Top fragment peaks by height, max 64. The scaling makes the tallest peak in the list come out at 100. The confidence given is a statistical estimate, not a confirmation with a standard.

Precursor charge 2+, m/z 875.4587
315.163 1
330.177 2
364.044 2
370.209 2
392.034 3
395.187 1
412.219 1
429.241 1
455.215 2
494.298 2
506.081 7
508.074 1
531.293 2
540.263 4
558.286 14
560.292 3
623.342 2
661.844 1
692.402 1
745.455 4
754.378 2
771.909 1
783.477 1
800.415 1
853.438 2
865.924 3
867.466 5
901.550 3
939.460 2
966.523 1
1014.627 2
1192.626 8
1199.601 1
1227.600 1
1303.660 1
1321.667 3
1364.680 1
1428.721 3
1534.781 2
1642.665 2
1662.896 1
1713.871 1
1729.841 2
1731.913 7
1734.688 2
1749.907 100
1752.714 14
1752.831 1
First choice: SKNVEPEVLMESLFK
ID confidence: high
Calculated monoisotopic mass: 1748.9019 Da; Precursor mass error: +0.6 ppm; Measured neutral mass: 1748.903 Da; Residues whose order the peaks leave open: P6-E7, S12-K15
Identified fragments:
mz,ion
330.177,b3
412.219,b4-NH3
429.241,b4
494.298,y4
558.286,b5
623.342,y5
754.378,y6
867.466,y7
966.523,y8
1192.626,y10
1303.660,y11-H2O
1321.667,y11
1534.781,y13
1662.896,y14
1749.907,parent

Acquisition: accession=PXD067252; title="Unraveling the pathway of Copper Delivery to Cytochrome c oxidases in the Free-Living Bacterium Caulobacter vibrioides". The material is from Caulobacter vibrioides NA1000. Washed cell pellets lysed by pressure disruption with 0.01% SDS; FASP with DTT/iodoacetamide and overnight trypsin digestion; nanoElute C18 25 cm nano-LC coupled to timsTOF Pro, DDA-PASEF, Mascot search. Enzyme used for proteolysis: trypsin. Instrument of acquisition: timsTOF Pro.